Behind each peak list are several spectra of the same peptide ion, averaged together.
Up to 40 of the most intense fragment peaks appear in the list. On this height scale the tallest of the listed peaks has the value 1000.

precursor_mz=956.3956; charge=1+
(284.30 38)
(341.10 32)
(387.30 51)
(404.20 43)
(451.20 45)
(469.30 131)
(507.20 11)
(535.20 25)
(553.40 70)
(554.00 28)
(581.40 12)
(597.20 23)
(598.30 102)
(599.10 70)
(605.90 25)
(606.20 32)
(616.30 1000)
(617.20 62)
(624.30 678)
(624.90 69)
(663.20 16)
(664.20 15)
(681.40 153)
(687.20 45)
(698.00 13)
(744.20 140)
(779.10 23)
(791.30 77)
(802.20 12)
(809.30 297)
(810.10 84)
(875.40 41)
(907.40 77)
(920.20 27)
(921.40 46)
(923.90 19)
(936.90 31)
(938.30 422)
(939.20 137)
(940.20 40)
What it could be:
#1 Q(-17.03)TGAPDAGQE, probability 0.99
Modified residues: cyclisation to pyroglutamate on Q1
Molecular formula: C38H57N11O18
Calculated monoisotopic mass: 955.3883 Da
Matched intensity: 68%
Assigned peaks: {"535.20": "b6-H2O+", "598.30": "y6-H2O+", "616.30": "y6+", "617.20": "y6+ 13C", "624.30": "b7+", "681.40": "b8+", "744.20": "y8+", "809.30": "b9+", "938.30": "prec-H2O+"}

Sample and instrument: Sample organism: Rattus norvegicus. The fragmentation method was CID. Fragment tolerance: 0.5 m/z.